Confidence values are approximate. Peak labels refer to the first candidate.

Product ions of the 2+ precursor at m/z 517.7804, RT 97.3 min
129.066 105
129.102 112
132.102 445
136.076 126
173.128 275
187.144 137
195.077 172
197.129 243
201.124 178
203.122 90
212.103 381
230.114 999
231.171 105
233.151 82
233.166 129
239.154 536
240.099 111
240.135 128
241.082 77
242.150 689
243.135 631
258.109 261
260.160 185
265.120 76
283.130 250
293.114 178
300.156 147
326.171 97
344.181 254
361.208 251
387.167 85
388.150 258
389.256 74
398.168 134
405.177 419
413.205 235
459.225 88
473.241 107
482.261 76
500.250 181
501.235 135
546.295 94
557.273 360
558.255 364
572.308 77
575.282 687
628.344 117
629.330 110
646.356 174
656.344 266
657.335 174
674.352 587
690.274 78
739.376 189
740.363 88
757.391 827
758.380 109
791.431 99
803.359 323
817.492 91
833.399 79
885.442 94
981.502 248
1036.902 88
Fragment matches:
- 132.10: y1
- 173.13: internal VT-CO
- 201.12: internal VT
- 230.11: a2
- 240.10: b2-H2O
- 241.08: b2-NH3
- 242.15: y2-H2O
- 243.14: y2-NH3
- 258.11: b2
- 260.16: y2
- 344.18: y3-NH3
- 361.21: y3
- 387.17: b3-H2O
- 388.15: b3-NH3
- 405.18: b3
- 500.25: b4-H2O
- 501.24: b4-NH3
- 557.27: b5-H2O
- 558.26: b5-NH3
- 575.28: b5
- 646.36: a6
- 656.34: b6-H2O
- 674.35: b6
- 757.39: b7-H2O
- 758.38: b7-NH3
- 885.44: b8-H2O
What it could be: {"QEFLGVTQI": 0.99}
Modified residues: none
Mass error: +1.8 ppm
Matched intensity: 61%
Protein: High affinity immunoglobulin epsilon receptor subunit beta (MS4A2, Q01362)
Precursor neutral mass: 1033.546 Da
Stretches of unproven order: Q1-E2, L4-G5

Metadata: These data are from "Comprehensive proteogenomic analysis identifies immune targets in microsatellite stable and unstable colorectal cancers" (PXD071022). Sample organism: Homo sapiens. HLA class I immunopeptidomics of primary colorectal tumours was combined with matched RNA-seq. The aim was to find tumour-associated and aberrantly expressed tumour-specific antigens, and to test whether microsatellite-stable tumours are antigen poor compared with microsatellite-unstable ones. Each tumour gave one immunoprecipitation, injected twice. Frozen tumour tissue was homogenised and lysed in CHAPS. MHC I complexes were immunoprecipitated with W6/32, eluted with acid and peptides desalted on C18 stage tips. Runs used a nanoLC Aurora 25 cm C18 column with a 106 min gradient on an Orbitrap Ascend in DDA mode. Was there a digestion step? No, the peptides were measured without protease treatment. Run on Orbitrap Ascend.